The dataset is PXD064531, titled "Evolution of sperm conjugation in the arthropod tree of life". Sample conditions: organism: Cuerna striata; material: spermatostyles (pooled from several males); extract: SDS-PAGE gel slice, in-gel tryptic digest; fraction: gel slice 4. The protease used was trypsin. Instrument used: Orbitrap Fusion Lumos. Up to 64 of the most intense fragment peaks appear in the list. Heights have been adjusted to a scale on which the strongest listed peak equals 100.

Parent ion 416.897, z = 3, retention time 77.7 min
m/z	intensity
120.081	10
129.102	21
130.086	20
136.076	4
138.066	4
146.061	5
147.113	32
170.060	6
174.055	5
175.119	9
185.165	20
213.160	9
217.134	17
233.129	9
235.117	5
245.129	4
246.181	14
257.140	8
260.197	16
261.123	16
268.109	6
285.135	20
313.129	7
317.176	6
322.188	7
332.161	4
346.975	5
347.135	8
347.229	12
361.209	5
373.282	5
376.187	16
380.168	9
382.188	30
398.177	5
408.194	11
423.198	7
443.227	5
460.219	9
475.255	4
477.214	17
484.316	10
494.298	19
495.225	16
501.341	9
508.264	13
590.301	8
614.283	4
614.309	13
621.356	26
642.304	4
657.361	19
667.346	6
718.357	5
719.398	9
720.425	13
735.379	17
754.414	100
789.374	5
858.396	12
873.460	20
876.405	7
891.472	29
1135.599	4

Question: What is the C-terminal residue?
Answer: K, lysine.

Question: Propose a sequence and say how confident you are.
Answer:
  IPFHPYFSIK (confidence 99%)

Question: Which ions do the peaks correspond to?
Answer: 120.08 (imm F); 129.10 (y1-H2O); 130.09 (y1-NH3); 136.08 (imm Y); 147.11 (y1); 260.20 (y2); 347.23 (y3); 382.19 (int PFH); 408.19 (int PYF); 494.30 (y4); 495.23 (int PYFS); 642.30 (int PFHPY); 657.36 (y5); 754.41 (y6); 789.37 (int PFHPYF); 873.46 (y7-H2O); 891.47 (y7); 1135.60 (y9)

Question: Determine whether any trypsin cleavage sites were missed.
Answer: No missed cleavages.

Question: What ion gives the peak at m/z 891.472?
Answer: m/z 891.472 = y7; the last 7 residues (HPYFSIK), charge 1+.